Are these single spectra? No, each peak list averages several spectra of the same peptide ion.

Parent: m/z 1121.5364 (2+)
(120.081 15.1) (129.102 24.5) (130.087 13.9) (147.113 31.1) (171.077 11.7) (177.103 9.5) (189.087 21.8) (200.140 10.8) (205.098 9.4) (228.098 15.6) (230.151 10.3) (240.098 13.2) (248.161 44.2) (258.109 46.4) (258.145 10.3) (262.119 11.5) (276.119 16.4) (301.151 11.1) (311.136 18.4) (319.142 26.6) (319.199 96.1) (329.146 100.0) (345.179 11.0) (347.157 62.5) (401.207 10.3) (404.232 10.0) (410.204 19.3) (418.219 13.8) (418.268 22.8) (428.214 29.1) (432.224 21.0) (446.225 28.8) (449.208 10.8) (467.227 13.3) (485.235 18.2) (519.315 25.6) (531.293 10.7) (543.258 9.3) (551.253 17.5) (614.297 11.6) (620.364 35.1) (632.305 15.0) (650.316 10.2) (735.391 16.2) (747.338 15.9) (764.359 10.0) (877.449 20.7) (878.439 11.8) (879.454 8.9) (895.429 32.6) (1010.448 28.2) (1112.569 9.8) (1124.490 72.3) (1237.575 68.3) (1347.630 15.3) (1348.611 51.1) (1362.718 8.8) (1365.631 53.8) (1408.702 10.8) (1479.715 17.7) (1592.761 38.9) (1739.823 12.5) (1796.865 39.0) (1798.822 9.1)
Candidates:
1. TSSAVGFNIQLNDC[Carbamidomethyl]DTTVATK	very high, 99%
Calculated mass: 2241.0583 Da
Bond coverage: 18 of 20
Order taken from the database: T1-S2, D13-C14
Interpreted peaks: 147.113 y_1 +K, 248.161 y_2 +T, 319.199 y_3 +A, 418.268 y_4 +V, 519.315 y_5 +T, 620.364 y_6 +T, 735.391 y_7 +D, 1010.448 y_9 +DC[Carbamidomethyl], 1124.490 y_10 +N, 1237.575 y_11 +L, 1365.631 y_12 +Q, 1592.761 y_14 +NI, 1739.823 y_15 +F, 1796.865 y_16 +G, 189.087 b_2 +TS, 276.119 b_3 +S, 347.157 b_4 +A, 446.225 b_5 +V, 650.316 b_7 +GF, 764.359 b_8 +N, 877.449 b_9 +I, 129.102 y_1-H2O, 130.087 y_1-NH3, 230.151 y_2-H2O, 1348.611 y_12-NH3, 171.077 b_2-H2O, 258.109 b_3-H2O, 329.146 b_4-H2O, 428.214 b_5-H2O, 485.235 b_6-H2O, 632.305 b_7-H2O, 747.338 b_8-NH3, 177.103 internal GF-CO, 205.098 internal GF, 258.145 internal SAV, 262.119 internal FN, 319.142 internal GFN, 345.179 internal SSAV, 432.224 internal GFNI, 120.081 immonium F, 878.439 b_9 iso1, 879.454 b_9 iso2

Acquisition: Sample species: Escherichia coli. Which fragmentation method? HCD.